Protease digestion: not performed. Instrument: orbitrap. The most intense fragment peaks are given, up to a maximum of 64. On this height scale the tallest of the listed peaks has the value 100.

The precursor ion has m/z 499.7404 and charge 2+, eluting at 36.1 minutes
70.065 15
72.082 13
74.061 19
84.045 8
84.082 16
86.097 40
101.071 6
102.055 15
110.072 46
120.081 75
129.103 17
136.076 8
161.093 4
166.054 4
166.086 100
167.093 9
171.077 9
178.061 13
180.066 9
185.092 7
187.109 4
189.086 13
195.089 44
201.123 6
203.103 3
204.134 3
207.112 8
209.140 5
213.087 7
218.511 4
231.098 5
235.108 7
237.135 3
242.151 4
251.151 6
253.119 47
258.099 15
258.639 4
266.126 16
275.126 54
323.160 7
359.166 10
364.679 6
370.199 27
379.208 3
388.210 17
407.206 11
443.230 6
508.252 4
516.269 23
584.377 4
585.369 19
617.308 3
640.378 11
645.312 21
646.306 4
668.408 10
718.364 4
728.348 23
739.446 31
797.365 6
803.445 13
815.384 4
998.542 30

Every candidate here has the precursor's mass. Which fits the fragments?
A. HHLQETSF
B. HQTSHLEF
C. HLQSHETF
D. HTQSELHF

A, which is HHLQETSF. Counting the matched b and y ions gives 8 for A, 2 for B, 3 for C and 1 for D.

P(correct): 99%
Assignments: 74.06 = immonium T | 84.05 = immonium E-H2O | 86.10 = immonium L/I | 101.07 = immonium Q | 102.06 = immonium E | 110.07 = immonium H | 120.08 = immonium F | 161.09 = internal-TS-CO | 166.09 = y1 | 171.08 = internal-TS-H2O | 189.09 = internal-TS | 203.10 = internal-ET-CO | 213.09 = internal-ET-H2O | 231.10 = internal-ET | 235.11 = y2-H2O | 242.15 = internal-LQ | 251.15 = internal-HL | 253.12 = y2 | 258.64 = b4^2+ | 275.13 = b2 | 323.16 = b5^2+ | 364.68 = b6-H2O^2+ | 370.20 = b3-H2O | 379.21 = internal-HLQ | 388.21 = b3 | 508.25 = internal-HLQE | 516.27 = b4 | 645.31 = b5 | 728.35 = b6-H2O | 815.38 = b7-H2O